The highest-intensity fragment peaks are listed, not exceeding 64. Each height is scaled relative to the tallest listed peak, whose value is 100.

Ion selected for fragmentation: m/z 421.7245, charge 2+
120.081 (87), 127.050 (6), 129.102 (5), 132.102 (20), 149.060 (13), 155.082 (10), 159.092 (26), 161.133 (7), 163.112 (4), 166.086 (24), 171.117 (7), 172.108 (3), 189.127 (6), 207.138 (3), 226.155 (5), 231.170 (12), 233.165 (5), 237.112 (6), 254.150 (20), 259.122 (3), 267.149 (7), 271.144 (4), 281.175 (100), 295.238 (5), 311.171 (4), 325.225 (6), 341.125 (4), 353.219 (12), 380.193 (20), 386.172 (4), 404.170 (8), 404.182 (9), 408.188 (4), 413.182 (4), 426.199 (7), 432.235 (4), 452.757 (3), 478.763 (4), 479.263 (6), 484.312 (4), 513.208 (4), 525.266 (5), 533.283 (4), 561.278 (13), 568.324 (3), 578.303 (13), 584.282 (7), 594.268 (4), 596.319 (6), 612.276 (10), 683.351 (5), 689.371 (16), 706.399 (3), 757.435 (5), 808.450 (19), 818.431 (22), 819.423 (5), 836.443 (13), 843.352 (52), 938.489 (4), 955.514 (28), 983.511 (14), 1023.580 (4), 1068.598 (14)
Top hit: GDWPGVVL (fairly confident, 90%)
Chemical formula: C40H59N9O11
Cleavages seen: 4 of 7
Neutral mass: 841.434 Da
Ion assignments:
y1	132.102
immonium W	159.092
y2	231.170
b3-H2O	341.125
y5	484.312
b5	513.208
a6	584.282
b6-H2O	594.268
b6	612.276

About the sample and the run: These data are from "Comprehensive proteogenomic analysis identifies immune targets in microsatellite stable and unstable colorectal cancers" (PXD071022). Sample from Homo sapiens. Recorded for this sample: material: primary tumor tissue (large intestine); clinical group: colorectal adenocarcinoma; extract: HLA class I peptides (W6/32 immunoprecipitation). Sample preparation did not include digestion with a protease. Instrument | Orbitrap Ascend.